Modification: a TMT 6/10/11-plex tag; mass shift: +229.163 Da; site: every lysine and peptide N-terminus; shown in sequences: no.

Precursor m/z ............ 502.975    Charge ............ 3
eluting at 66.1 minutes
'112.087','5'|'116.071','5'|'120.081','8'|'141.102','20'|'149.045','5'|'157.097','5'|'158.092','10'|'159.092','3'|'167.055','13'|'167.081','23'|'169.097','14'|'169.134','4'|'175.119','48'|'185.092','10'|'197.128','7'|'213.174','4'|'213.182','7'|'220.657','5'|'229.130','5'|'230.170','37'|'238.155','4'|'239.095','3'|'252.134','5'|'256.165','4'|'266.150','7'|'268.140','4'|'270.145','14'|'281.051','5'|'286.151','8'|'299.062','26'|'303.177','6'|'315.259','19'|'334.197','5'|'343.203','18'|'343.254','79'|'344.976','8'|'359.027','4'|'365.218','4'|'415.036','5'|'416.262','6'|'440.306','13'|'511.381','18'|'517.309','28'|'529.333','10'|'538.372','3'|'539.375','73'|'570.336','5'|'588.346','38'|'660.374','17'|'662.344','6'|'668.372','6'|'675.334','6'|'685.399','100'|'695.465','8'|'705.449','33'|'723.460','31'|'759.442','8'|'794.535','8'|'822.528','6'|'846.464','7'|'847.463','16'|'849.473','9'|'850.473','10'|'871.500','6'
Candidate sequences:
- LPVPSVPATIQR (confidence 0.99)
PTMs: only the fixed ones
Elemental formula: C66[13C]4H120N17[15N]O18
Monoisotopic mass: 1505.9133 Da
Matched intensity: 76%
Bonds covered: 11 of 11
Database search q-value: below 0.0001
Protein: Carnitine O-palmitoyltransferase 1, muscle isoform (CPT1B, F6S972)
Neutral mass: 1505.903 Da
Order taken from the database: none
Identified fragments: 175.12 (y1); 303.18 (y2); 416.26 (y3); 517.31 (y4); 588.35 (y5); 685.40 (y6); 343.20 (y6++); 871.50 (y8); 343.25 (b1); 440.31 (b2); 539.38 (b3); 723.46 (b5); 822.53 (b6); 158.09 (y1-NH3); 286.15 (y2-NH3); 570.34 (y5-H2O); 668.37 (y6-NH3); 334.20 (y6-H2O++); 705.45 (b5-H2O); 315.26 (a1); 511.38 (a3); 695.47 (a5); 794.54 (a6); 141.10 (internal PA-CO); 157.10 (internal PS-CO); 167.08 (internal PS-H2O); 169.10 (internal PA); 169.13 (internal PV-CO); 185.09 (internal PS); 197.13 (internal PV); 252.13 (internal PAT-H2O); 270.15 (internal PAT); 112.09 (immonium R-NH3); 230.17 (tag ion)

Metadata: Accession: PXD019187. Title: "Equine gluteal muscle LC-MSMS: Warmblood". The sample was taken from Equus caballus. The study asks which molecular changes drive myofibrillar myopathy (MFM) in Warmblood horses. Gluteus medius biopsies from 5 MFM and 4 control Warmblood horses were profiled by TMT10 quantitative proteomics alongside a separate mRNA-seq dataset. Sample conditions: strain: Warmblood; material: gluteus medius muscle; mixed groups: myofibrillar myopathy and control horses in one TMT10 set; extract: RIPA buffer protein extract, tryptic peptides. Peptides were produced with trypsin as the protease. The data come from Q Exactive HF.